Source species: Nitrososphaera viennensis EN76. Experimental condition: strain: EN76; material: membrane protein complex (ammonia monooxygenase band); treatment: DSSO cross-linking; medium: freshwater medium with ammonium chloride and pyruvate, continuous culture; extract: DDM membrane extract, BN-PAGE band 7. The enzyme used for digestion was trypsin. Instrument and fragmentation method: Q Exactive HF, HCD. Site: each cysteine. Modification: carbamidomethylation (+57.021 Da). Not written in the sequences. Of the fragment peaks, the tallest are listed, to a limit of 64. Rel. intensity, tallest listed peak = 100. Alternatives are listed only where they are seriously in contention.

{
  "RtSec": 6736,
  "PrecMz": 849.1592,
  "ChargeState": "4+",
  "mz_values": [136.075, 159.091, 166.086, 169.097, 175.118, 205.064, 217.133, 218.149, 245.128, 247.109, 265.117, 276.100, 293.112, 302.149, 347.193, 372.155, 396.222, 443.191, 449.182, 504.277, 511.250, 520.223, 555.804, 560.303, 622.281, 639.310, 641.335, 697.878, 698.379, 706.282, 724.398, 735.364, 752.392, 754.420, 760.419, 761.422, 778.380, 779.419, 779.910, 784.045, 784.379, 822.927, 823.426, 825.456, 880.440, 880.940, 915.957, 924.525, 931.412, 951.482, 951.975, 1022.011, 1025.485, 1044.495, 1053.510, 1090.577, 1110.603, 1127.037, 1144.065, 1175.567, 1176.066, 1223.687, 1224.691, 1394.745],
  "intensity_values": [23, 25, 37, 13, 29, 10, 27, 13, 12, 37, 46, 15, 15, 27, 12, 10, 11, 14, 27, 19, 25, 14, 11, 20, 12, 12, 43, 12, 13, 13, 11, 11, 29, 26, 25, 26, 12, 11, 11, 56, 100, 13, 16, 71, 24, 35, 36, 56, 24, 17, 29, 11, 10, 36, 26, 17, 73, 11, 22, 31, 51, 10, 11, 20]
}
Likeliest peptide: EYPALNDAGLPFGM(+15.99)AADSYGNIWVALHTIDR
Estimated probability: 99%
Could also be: -
Mods: oxidation on M14 | Calculated monoisotopic mass: 3392.6136 Da | Mass error: -1.7 ppm | Matched intensity: 78% | Taxon: Nitrososphaera viennensis | Precursor neutral mass: 3392.608 Da | Order not shown by the fragments: E1-Y2, P3-G9, G13-M14, S18-Y19, G20-N21, T28-D30
Peak annotations: y1 175.12 | y4 504.28 | y5 641.34 | y6 754.42 | y7 825.46 | y8 924.53 | y9 1110.60 | y9^2 555.80 | y10 1223.69 | y12 1394.75 | y12^2 697.88 | y14^2 822.93 | y15^2 880.44 | y16^2 915.96 | y17^2 951.48 | y19^2 1053.51 | y20^2 1127.04 | y21^2 1175.57 | y21^3 784.05 | b2 293.11 | b9 931.41 | b10 1044.50 | b3-18 372.16 | b4-18 443.19 | a2 265.12 | int. PA 169.10 | int. GM(+15.99) 205.06 | int. PF-28 217.13 | int. PF 245.13 | int. GM(+15.99)A 276.10 | int. PFG 302.15 | int. PALN 396.22 | int. PFGM(+15.99) 449.18 | int. PALND 511.25 | int. PFGM(+15.99)A 520.22 | Imm-Y 136.08 | Imm-W 159.09 | y12^2+i 698.38 | y21^3+i 784.38 | y14^2+i 823.43 | y15^2+i 880.94 | y17^2+i 951.98 | y21^2+i 1176.07 | y10+i 1224.69